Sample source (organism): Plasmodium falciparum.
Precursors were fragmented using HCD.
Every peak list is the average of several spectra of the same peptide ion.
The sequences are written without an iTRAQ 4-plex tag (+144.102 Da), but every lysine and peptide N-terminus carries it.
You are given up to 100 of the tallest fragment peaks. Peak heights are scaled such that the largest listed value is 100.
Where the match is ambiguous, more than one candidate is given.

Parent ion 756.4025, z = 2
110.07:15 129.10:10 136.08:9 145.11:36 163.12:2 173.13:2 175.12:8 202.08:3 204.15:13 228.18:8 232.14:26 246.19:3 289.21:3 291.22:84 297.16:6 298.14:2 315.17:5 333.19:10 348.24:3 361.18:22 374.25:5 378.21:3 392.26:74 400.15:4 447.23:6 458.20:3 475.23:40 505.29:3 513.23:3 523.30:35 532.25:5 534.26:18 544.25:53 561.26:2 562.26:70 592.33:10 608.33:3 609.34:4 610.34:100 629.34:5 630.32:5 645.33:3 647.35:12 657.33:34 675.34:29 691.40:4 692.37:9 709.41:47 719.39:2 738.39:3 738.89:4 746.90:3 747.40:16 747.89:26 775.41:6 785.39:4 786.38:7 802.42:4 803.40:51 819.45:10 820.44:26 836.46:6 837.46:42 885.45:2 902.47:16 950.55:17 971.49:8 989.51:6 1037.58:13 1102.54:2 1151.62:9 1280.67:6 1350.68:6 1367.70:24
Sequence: SENSIQVSMTK [0.99]
PTMs: only the fixed ones | Monoisotopic mass: 1510.7905 Da | Matched intensity: 87% | Backbone bonds with an ion: 10 of 10 | Species: Plasmodium falciparum
Identified fragments: whole tag 145.11, internal-NS 202.08, a1 204.15, b1 232.14, y1 291.22, internal-NSI-18 297.16, internal-NSI 315.17, a2 333.19, b2 361.18, y2-18 374.25, y2 392.26, a3 447.23, b3-17 458.20, b3 475.23, y3-18 505.29, y3 523.30, a4 534.26, b4-18 544.25, b4 562.26, y4-18 592.33, y4 610.34, a5 647.35, b5-18 657.33, b5 675.34, y5-18 691.40, y5-17 692.37, y5 709.41, parent-18^2 747.40, parent-17^2 747.89, a6 775.41, b6-18 785.39, b6-17 786.38, b6 803.40, y6-18 819.45, y6-17 820.44, y6 837.46, b7-17 885.45, b7 902.47, y7 950.55, b8-18 971.49, b8 989.51, y8 1037.58, b9-18 1102.54, y9 1151.62, y10 1280.67